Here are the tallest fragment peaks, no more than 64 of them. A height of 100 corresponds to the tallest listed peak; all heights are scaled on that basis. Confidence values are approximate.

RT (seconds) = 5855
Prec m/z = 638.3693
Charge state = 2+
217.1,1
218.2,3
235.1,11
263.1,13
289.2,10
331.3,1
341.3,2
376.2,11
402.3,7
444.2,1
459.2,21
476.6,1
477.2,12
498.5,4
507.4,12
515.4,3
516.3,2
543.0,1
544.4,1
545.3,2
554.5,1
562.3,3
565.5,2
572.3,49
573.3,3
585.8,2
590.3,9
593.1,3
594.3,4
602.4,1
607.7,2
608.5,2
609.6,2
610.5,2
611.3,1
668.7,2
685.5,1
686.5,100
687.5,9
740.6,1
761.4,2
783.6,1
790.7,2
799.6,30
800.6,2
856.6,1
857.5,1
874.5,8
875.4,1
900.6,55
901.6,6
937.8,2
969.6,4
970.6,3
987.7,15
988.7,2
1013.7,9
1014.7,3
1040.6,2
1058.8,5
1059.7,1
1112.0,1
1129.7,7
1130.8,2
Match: DFITIGNLIAAK 99%
Modified residues: none
Elemental formula: C59H98N14O17
Bond coverage: 9 of 11
Species: Mesomycoplasma hyopneumoniae
Observed mass: 1274.724 Da
Residues the ladder does not order: D1-F2, G6-N7
Identified fragments:
- y2+, 218.2
- y3+, 289.2
- y4+, 402.3
- y5+, 515.4
- y7+, 686.5
- y8+, 799.6
- y9+, 900.6
- y10+, 1013.7
- y10++, 507.4
- b2+, 263.1
- b3+, 376.2
- b4+, 477.2
- b5+, 590.3
- b8+, 874.5
- b9+, 987.7
- b10+, 1058.8
- b11+, 1129.7
- b4-H2O+, 459.2
- b5-H2O+, 572.3
- b9-H2O+, 969.6
- b10-H2O+, 1040.6
- a2+, 235.1
- a5+, 562.3
- y7+ isotope, 687.5
- y8+ isotope, 800.6
- b8+ isotope, 875.4
- y9+ isotope, 901.6
- b9+ isotope, 988.7
- y10+ isotope, 1014.7
- b10+ isotope, 1059.7
- b11+ isotope, 1130.8

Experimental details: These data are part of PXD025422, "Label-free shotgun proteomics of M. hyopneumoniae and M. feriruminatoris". Species in the dataset: Mesomycoplasma hyopneumoniae 232 and Mycoplasma feriruminatoris. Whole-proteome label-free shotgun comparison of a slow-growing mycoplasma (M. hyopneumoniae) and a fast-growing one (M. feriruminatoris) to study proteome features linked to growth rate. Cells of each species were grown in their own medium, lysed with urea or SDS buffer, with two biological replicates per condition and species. Recorded for this sample: strain: 232; material: cells; medium: Hayflick medium without glucose with 0.5% sodium pyruvate; time: 48 h growth. Protease for the digest: trypsin. Spectra from LTQ Orbitrap Velos, fragmentation method CID. Fragment masses are of low resolution, good to about 0.5 m/z.